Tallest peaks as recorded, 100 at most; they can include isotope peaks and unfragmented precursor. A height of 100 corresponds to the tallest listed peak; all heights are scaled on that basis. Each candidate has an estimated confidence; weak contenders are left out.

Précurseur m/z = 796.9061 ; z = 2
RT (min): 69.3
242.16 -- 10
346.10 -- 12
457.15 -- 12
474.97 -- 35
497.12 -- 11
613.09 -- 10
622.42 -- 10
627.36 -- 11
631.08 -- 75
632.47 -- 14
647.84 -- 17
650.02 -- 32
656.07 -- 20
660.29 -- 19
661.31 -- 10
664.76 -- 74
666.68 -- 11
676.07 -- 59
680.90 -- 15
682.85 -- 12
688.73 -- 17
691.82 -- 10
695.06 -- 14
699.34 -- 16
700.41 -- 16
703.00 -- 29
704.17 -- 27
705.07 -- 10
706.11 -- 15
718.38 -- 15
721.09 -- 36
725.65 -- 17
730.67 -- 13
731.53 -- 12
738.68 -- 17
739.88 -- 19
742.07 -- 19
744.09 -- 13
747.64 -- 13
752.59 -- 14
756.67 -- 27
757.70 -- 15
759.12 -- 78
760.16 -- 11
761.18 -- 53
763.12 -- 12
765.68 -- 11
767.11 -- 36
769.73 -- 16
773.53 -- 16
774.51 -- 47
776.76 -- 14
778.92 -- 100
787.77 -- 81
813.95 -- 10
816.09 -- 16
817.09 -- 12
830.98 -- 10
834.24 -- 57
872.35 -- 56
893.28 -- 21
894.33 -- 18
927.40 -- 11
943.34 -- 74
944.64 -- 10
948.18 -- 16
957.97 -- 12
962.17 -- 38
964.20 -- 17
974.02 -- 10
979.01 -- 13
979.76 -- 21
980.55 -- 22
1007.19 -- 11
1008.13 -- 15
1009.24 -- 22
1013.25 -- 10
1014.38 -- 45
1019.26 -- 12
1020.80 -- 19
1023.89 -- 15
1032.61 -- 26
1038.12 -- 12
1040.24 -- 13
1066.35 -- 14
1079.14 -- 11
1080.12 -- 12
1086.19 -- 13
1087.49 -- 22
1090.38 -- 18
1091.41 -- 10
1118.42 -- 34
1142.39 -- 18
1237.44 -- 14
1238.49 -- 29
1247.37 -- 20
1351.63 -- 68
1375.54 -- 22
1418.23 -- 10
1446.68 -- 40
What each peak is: 346.10 (y3 +QAK); 474.97 (y4 +E); 631.08 (y6 +GV); 759.12 (y7 +Q); 872.35 (y8 +I); 943.34 (y9 +A); 1014.38 (y10 +A); 1142.39 (y11 +Q); 664.76 (y12^2 +W); 650.02 (b5); 721.09 (b6 +A); 834.24 (b7 +I); 962.17 (b8 +Q); 1019.26 (b9 +G); 1118.42 (b10 +V); 1247.37 (b11 +E); 1375.54 (b12 +Q); 1446.68 (b13 +A); 613.09 (y6-H2O); 703.00 (b6-H2O); 787.77 (prec-H2O^2); 760.16 (y7 isotope)
Rank 1: TYWQAAIQGVEQAK
Conf.: 99%
Mods: none
Formula: C72H109N19O22
Calculated monoisotopic mass: 1591.7995 Da
Error: -1.1 ppm
Explained intensity: 38%
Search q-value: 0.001

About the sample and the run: Protease used: trypsin. Acquisition: CID on Orbitrap Fusion Lumos. Fragment masses are of low resolution, good to about 0.5 m/z.